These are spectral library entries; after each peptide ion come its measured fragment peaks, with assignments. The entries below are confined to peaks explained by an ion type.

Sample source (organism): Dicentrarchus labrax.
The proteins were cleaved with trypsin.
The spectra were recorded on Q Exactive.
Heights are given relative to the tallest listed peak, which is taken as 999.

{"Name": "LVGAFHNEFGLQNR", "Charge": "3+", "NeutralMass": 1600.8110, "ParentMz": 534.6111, "mass": [112.087, 120.081, 129.066, 129.102, 157.097, 158.092, 175.119, 185.165, 213.159, 228.134, 252.109, 257.139, 272.135, 276.134, 285.134, 289.161, 381.150, 399.177, 400.194, 413.192, 417.220, 528.217, 530.304, 549.259, 557.772, 587.325, 631.305, 686.822, 687.323, 695.336, 734.393, 744.869, 845.427, 863.435, 960.453, 977.478, 1097.511, 1114.536], "i": [24, 371, 22, 38, 30, 27, 128, 999, 166, 42, 115, 84, 38, 26, 132, 69, 33, 26, 31, 109, 107, 32, 54, 60, 258, 317, 44, 62, 68, 236, 340, 78, 40, 323, 100, 734, 26, 139], "ion": ["imm R-17", "imm F", "GA internal", "VG-28 internal", "VG internal", "y1-17", "y1", "a2", "b2", "VGA internal", "HN internal", "y4-17(2+)", "y2-17", "GAF internal", "FH internal", "y2", "HNE internal", "FHN internal", "y3-17", "GAFH internal", "y3", "FHNE internal", "y4", "y9-17(2+)", "y9(2+)", "y5", "y10(2+)", "y12-17(2+)", "y12-17(2+) 13C", "y12(2+)", "y6", "y13(2+)", "y7-18", "y7", "y8-17", "y8", "y9-17", "y9"]}
How sure: 99%

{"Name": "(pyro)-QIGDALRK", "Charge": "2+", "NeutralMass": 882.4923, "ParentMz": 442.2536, "mass": [84.045, 84.081, 86.097, 88.040, 101.071, 129.102, 130.086, 143.118, 147.113, 171.112, 173.056, 197.128, 225.123, 244.171, 282.146, 303.214, 321.190, 330.196, 397.171, 416.297, 487.335, 641.372, 659.383], "i": [146, 275, 999, 112, 78, 306, 50, 133, 131, 51, 42, 495, 140, 147, 46, 58, 35, 155, 79, 114, 253, 34, 121], "ion": ["a1", "imm K-17", "imm L/I", "imm D", "imm Q", "y1-18", "y1-17", "IG-28 internal", "y1", "IG internal", "GD internal", "a2", "b2", "y4(2+)", "b3", "y2", "y6-18(2+)", "y6(2+)", "b4", "y3", "y4", "y6-18", "y6"]}
How sure: 99%

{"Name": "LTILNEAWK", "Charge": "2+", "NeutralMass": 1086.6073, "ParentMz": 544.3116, "mass": [84.045, 84.081, 86.097, 102.055, 129.102, 130.086, 147.113, 159.091, 187.144, 197.128, 199.181, 215.139, 227.175, 228.134, 244.092, 310.212, 315.129, 333.192, 357.176, 404.230, 428.213, 533.270, 647.314, 760.396, 873.483, 974.528], "i": [75, 93, 999, 52, 109, 42, 100, 54, 250, 84, 54, 140, 30, 39, 82, 58, 34, 69, 31, 57, 45, 30, 77, 125, 66, 28], "ion": ["imm E-18", "imm K-17", "imm L/I", "imm E", "y1-18", "y1-17", "y1", "imm W", "a2", "b2-18", "IL-28 internal", "b2", "IL internal", "LN internal", "NE internal", "b3-18", "NEA internal", "y2", "LNE internal", "y3", "LNEA internal", "y4", "y5", "y6", "y7", "y8"]}
How sure: 99%

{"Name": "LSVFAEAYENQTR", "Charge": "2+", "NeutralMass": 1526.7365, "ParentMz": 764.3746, "mass": [120.081, 136.076, 173.128, 175.119, 183.076, 183.112, 191.117, 201.087, 201.123, 219.113, 219.149, 247.144, 276.167, 282.182, 300.192, 318.180, 334.175, 348.154, 387.201, 405.213, 419.264, 447.259, 518.267, 647.309, 810.374, 881.411, 1010.453, 1081.491, 1228.558], "i": [789, 473, 190, 252, 174, 162, 183, 116, 387, 262, 351, 294, 167, 801, 173, 165, 213, 139, 145, 161, 229, 102, 339, 442, 746, 956, 772, 999, 656], "ion": ["imm F", "imm Y", "a2", "y1", "AE-18 internal", "b2-18", "FA-28 internal", "AE internal", "b2", "FA internal", "VF-28 internal", "VF internal", "y2", "b3-18", "b3", "VFA internal", "SVF internal", "FAE internal", "y3-17", "SVFA internal", "a4", "b4", "y4", "y5", "y6", "y7", "y8", "y9", "y10"]}
How sure: 99%

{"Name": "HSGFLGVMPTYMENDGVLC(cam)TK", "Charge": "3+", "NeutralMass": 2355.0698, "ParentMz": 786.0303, "mass": [171.113, 181.097, 199.108, 205.098, 225.098, 230.150, 237.123, 248.160, 261.091, 265.118, 344.162, 362.170, 408.191, 429.188, 521.276, 542.272, 571.299, 581.282, 599.293, 670.366, 677.364, 680.351, 698.362, 792.389, 801.404, 811.390, 829.400, 906.435, 1009.492, 1027.504, 1035.480, 1166.520, 1190.564, 1191.573, 1329.583, 1527.689], "i": [215, 362, 254, 211, 155, 142, 138, 305, 117, 158, 204, 185, 792, 196, 739, 304, 110, 172, 572, 314, 598, 133, 999, 239, 152, 182, 931, 363, 289, 170, 489, 325, 136, 152, 193, 156], "ion": ["LG internal", "PT-18 internal", "PT internal", "GF internal", "b2", "y2-18", "TY-28 internal", "y2", "ME internal", "TY internal", "PTY-18 internal", "PTY internal", "y3", "b4", "y4", "b5", "a6", "b6-18", "b6", "a7", "y6", "b7-18", "b7", "y7", "a8", "b8-18", "b8", "y8", "b10-18", "b10", "y9", "y10", "b11", "b11 13C", "y11", "y13"]}
How sure: 99%

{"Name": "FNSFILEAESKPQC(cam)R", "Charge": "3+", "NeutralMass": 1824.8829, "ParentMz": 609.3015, "mass": [175.119, 199.181, 201.087, 207.113, 215.139, 216.134, 217.097, 227.175, 233.165, 234.124, 235.108, 243.134, 245.092, 261.159, 262.119, 314.171, 330.181, 331.140, 332.124, 348.192, 349.151, 462.232, 488.237, 543.236, 543.755, 552.760, 560.261, 665.842, 666.343, 688.356, 775.386, 782.892, 904.427, 975.468, 1087.493, 1104.510, 1217.593], "i": [157, 98, 55, 191, 199, 164, 338, 127, 82, 150, 268, 213, 244, 109, 426, 77, 74, 158, 100, 124, 175, 67, 127, 61, 54, 97, 999, 100, 104, 143, 375, 105, 274, 439, 55, 433, 226], "ion": ["y1", "IL-28 internal", "EA internal", "SF-28 internal", "LE-28 internal", "SK internal", "SF-18 internal", "IL internal", "FI-28 internal", "a2", "SF internal", "LE internal", "b2-17", "FI internal", "b2", "LEA internal", "SFI-18 internal", "b3-18", "b3-17", "SFI internal", "b3", "NSFI internal", "y8(2+)", "y4-17", "y9-18(2+)", "y9(2+)", "y4", "y11(2+)", "y11(2+) 13C", "y5", "y6", "y13(2+)", "y7", "y8", "y9-17", "y9", "y10"]}
How sure: 99%